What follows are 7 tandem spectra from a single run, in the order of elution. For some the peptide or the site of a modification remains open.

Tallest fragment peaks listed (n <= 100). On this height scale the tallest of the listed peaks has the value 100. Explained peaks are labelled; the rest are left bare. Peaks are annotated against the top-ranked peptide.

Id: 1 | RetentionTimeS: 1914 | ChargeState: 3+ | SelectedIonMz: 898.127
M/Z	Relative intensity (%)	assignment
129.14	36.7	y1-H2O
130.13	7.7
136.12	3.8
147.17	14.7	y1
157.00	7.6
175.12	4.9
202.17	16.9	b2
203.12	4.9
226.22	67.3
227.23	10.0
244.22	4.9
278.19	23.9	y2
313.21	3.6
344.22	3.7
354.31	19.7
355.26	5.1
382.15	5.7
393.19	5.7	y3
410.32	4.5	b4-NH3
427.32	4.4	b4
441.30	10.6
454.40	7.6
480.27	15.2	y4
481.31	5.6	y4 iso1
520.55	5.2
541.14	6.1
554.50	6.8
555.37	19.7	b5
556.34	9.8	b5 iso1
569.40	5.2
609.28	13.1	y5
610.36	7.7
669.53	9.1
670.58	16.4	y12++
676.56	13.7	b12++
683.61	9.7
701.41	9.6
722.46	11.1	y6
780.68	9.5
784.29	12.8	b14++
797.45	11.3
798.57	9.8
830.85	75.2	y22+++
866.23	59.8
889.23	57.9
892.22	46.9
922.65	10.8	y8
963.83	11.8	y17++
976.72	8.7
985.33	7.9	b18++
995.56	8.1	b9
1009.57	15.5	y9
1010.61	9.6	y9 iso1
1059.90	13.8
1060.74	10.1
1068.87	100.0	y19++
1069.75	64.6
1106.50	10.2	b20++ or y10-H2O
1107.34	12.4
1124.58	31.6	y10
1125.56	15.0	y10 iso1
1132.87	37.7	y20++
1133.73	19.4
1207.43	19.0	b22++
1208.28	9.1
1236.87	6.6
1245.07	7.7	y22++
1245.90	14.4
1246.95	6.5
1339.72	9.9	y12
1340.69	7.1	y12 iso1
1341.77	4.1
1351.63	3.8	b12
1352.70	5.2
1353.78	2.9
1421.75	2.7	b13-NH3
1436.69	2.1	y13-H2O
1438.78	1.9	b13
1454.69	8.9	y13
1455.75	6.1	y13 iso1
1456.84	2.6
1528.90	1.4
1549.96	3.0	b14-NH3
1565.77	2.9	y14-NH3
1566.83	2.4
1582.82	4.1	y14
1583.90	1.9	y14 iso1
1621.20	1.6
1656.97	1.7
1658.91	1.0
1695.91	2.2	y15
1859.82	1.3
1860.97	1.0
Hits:
- SNPKKPITEIQDSKDSSLLESDMK isolated at M+2 (99%)
Modifications: none; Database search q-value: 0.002

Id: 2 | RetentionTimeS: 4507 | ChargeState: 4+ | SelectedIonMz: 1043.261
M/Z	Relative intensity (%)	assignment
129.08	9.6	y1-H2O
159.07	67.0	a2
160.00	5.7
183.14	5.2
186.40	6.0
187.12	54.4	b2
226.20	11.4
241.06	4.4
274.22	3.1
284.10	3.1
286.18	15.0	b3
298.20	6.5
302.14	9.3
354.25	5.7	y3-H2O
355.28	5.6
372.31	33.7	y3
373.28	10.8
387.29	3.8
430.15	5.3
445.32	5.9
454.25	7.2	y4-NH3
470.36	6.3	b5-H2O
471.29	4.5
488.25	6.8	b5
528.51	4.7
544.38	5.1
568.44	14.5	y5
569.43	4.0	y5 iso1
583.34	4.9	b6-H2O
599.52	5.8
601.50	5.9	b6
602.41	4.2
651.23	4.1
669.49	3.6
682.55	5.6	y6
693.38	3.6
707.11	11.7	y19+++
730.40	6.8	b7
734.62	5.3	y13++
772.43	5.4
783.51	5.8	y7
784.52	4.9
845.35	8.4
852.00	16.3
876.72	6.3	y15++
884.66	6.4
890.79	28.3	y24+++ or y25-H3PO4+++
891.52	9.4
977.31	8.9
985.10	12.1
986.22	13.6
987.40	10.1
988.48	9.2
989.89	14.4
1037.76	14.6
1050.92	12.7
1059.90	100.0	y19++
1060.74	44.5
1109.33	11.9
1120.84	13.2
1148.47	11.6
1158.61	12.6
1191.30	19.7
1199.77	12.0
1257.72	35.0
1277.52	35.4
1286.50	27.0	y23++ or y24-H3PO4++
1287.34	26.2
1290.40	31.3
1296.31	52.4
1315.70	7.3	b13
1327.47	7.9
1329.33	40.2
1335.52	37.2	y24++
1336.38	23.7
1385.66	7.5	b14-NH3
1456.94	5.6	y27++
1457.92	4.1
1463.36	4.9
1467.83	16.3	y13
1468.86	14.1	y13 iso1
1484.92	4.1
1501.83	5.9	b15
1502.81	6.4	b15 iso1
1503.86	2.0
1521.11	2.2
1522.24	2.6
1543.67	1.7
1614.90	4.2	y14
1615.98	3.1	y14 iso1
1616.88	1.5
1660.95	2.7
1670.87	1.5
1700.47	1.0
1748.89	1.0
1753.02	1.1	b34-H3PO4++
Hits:
- SVVSDLEADDVKGSVPLSSS[+79.9663]PPATHFPDETEITNPVPKK (65%)
- SVVSDLEADDVKGSVPLS[+79.9663]SSPPATHFPDETEITNPVPKK (20%)
- SVVSDLEADDVKGSVPLSS[+79.9663]SPPATHFPDETEITNPVPKK (15%)

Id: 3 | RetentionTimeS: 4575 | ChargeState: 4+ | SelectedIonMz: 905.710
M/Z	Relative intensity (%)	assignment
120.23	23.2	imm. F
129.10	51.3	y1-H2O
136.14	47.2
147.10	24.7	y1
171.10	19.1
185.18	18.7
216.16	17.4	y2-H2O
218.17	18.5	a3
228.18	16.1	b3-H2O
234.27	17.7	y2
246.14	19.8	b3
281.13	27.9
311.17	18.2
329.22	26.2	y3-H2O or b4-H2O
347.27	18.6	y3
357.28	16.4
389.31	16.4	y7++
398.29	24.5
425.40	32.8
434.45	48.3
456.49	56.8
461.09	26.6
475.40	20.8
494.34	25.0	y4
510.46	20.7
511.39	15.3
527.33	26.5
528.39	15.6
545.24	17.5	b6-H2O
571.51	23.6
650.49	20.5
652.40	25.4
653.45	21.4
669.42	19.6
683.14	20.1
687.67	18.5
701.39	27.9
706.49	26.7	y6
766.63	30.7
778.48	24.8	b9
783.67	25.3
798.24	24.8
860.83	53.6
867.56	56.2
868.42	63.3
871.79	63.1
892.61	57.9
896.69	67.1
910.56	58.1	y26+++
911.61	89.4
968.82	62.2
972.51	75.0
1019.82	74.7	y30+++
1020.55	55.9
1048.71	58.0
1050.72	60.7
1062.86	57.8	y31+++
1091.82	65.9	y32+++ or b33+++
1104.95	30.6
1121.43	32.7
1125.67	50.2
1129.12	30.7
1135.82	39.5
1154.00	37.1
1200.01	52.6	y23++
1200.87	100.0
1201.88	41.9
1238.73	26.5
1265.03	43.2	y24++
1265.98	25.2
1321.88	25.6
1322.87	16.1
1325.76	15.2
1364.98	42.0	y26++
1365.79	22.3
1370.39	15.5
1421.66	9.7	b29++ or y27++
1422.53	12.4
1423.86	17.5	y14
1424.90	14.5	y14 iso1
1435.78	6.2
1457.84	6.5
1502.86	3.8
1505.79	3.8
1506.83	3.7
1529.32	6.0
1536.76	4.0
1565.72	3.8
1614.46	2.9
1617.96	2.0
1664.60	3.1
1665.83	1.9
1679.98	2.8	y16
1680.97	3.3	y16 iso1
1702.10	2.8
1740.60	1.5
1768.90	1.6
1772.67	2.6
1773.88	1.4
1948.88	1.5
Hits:
- SGTTSESGALSLEPSHIGDLQKADTSSQGALVFLSK isolated at M+1 (55%)
- SGTTSESGALSLEPSHIGDLQKADTSSQ[+0.9840]GALVFLSK (35%)

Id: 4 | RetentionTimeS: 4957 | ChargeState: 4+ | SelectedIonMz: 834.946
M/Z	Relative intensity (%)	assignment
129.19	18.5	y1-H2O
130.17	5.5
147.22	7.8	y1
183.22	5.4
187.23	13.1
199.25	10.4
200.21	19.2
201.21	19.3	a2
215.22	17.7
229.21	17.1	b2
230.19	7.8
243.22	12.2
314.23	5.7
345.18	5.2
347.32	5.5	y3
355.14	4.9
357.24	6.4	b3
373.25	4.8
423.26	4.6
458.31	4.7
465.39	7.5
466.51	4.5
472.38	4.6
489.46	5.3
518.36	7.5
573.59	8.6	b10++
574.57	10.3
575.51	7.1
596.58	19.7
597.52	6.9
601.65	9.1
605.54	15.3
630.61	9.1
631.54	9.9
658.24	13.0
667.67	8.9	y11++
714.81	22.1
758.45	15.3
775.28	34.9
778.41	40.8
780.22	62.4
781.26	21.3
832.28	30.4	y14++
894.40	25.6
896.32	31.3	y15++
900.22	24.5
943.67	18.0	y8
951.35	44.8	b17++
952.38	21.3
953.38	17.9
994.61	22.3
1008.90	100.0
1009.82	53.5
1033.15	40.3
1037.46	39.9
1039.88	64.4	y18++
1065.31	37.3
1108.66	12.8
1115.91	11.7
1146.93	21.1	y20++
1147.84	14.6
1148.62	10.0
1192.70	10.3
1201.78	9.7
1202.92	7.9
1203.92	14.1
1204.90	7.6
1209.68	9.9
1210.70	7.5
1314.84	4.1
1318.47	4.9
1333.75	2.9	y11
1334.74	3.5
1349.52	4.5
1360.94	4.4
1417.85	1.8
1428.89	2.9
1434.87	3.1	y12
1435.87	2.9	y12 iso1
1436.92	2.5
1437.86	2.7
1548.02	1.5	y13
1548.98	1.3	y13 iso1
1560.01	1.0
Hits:
- VEQDTETKITISSLQDLTLYNPERTITVK isolated at M+1 (90%)
- VEQDTETKITISSLQDLTLYN[+0.9840]PERTITVK (5%)
Modifications: none; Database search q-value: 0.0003

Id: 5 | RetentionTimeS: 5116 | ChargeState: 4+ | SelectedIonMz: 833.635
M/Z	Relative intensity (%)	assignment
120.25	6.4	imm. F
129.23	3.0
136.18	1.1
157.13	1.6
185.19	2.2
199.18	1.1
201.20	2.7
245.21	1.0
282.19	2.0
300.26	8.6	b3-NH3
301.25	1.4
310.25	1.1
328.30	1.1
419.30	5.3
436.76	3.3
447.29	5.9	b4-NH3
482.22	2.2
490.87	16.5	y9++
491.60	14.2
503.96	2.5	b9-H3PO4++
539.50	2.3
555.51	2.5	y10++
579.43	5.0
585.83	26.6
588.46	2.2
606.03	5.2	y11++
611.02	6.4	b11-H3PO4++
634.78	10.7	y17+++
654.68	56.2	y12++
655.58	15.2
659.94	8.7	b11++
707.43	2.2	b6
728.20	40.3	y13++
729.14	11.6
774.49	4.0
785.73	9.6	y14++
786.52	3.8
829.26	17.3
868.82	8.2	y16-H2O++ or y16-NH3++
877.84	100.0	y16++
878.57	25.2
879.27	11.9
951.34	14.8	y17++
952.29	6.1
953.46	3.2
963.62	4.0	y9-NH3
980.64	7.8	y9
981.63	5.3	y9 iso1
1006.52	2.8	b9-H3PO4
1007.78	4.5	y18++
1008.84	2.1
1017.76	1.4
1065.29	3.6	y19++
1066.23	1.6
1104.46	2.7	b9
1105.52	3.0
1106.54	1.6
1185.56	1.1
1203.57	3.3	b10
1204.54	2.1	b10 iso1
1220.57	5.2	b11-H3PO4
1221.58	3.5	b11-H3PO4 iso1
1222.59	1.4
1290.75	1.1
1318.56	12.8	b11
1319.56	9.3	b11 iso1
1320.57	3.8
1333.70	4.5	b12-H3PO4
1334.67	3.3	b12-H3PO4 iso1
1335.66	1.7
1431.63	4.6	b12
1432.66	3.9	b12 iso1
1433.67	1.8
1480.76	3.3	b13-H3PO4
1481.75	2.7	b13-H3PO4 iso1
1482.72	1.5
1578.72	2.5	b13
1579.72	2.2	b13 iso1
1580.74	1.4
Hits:
- KTSFDQDS[+79.9663]DVDIFPSDFPTEPPSLPRTGR (85%)
- anything else (15%)
Modifications: phosphorylation on S8; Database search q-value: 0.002

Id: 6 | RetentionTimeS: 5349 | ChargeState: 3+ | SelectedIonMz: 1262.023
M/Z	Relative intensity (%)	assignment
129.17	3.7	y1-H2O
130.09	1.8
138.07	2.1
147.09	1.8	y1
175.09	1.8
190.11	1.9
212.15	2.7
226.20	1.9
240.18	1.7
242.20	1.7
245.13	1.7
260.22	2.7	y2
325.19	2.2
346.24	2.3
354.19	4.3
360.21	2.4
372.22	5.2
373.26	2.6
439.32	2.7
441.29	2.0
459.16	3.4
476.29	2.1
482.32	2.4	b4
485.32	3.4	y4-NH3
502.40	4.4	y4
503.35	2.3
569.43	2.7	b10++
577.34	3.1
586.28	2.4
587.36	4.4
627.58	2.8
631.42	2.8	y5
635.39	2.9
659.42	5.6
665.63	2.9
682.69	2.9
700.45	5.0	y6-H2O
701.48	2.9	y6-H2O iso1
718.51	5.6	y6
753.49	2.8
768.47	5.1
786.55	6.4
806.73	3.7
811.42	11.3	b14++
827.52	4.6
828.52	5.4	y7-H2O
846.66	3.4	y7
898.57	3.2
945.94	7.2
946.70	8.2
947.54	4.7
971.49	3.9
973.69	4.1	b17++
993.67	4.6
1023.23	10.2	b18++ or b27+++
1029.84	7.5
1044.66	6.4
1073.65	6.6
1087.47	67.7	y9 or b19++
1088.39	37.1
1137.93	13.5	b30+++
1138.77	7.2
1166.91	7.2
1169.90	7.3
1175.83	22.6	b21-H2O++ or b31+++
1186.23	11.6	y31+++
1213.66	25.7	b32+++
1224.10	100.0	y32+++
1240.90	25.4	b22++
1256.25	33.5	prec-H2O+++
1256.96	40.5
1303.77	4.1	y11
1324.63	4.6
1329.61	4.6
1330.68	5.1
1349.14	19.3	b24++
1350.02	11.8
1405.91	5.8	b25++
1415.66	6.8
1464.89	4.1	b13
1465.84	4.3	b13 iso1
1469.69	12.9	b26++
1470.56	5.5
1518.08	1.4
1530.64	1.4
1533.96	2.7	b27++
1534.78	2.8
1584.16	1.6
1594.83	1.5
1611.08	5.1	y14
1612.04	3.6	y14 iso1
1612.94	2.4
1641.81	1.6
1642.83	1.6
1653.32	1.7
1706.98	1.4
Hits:
- DLPRPSEVNETILRPLN[+0.9840]VEPPLTDLQKSEELIK (40%)
- DLPRPSEVN[+0.9840]ETILRPLNVEPPLTDLQKSEELIK (25%)
- anything else (35%)

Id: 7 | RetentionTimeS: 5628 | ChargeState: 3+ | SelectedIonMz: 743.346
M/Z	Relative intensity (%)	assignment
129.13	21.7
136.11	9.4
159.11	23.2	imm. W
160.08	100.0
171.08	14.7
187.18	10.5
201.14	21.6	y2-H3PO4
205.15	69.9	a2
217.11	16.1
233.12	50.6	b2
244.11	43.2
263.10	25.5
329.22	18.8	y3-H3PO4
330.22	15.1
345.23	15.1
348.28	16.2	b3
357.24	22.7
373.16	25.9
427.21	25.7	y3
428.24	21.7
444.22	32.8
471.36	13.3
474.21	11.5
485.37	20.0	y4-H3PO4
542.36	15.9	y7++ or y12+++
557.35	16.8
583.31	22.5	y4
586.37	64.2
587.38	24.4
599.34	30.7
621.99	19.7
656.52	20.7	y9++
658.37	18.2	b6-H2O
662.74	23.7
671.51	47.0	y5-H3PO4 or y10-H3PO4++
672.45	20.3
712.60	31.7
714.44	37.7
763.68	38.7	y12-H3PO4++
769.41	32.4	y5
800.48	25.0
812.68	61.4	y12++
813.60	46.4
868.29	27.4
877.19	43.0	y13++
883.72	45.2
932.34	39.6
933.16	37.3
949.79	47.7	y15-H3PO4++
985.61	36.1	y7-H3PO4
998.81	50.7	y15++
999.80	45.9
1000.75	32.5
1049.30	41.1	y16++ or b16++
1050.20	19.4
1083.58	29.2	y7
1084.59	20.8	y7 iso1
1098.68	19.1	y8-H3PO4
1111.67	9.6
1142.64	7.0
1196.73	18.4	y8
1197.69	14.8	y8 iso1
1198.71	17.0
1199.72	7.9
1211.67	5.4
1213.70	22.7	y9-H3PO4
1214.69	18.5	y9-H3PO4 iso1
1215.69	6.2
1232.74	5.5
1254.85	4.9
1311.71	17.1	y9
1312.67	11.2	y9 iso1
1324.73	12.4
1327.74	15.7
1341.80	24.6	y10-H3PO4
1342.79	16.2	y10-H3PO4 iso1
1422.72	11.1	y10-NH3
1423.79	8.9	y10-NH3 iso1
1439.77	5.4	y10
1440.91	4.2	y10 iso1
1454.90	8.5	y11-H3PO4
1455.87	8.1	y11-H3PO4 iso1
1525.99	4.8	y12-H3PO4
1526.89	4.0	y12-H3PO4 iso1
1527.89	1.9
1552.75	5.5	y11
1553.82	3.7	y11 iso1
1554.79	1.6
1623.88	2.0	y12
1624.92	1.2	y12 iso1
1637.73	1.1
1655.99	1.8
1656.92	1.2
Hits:
- MTDQEAIQDLWQWRKS[+79.9663]L (95%)
Modifications: phosphorylation on S16; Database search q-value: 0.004

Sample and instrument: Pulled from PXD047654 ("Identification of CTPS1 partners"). The sample was taken from Homo sapiens. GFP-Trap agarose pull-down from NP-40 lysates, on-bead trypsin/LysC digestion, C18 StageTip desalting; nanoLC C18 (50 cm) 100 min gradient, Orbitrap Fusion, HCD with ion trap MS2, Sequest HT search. Recorded for this sample: strain: HEK293T; material: cells; extract: GFP-Trap immunoprecipitate, on-bead tryptic digest. The peptides come from proteins digested with trypsin. Mass spectrometer: Orbitrap Fusion. Fragmentation method: HCD. Fragment masses are of low resolution, good to about 0.5 m/z.